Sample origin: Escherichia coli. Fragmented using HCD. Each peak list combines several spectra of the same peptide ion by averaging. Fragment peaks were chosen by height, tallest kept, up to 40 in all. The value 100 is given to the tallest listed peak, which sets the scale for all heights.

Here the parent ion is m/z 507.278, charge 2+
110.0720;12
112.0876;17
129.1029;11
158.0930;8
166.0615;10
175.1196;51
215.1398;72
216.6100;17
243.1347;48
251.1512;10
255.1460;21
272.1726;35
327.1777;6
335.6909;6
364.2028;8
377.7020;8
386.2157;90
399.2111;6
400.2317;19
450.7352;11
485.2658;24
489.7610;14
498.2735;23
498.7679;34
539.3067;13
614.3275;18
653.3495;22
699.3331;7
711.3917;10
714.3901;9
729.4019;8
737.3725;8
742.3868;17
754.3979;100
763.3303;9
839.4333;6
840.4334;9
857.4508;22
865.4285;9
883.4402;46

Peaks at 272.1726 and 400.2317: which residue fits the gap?
A gap of 128.0591 fits glutamine (Q), residue mass 128.0586.

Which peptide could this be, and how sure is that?
#1 LETNRQPR (0.99)

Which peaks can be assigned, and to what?
175.1196 -> y1+ | 272.1726 -> y2+ | 400.2317 -> y3+ | 335.6909 -> y5++ | 386.2157 -> y6++ | 450.7352 -> y7++ | 243.1347 -> b2+ | 614.3275 -> b5+ | 742.3868 -> b6+ | 839.4333 -> b7+ | 158.0930 -> y1-NH3+ | 255.1460 -> y2-NH3+ | 539.3067 -> y4-NH3+ | 653.3495 -> y5-NH3+ | 327.1777 -> y5-NH3++ | 754.3979 -> y6-NH3+ | 377.7020 -> y6-NH3++ | 883.4402 -> y7-NH3+ | 215.1398 -> a2+ | 714.3901 -> a6+ | 498.2735 -> precursor-H2O++ | 498.7679 -> precursor-NH3++ | 399.2111 -> int NRQ | 112.0876 -> imm R-NH3

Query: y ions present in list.
y1, y2, y3, y5, y6 and y7.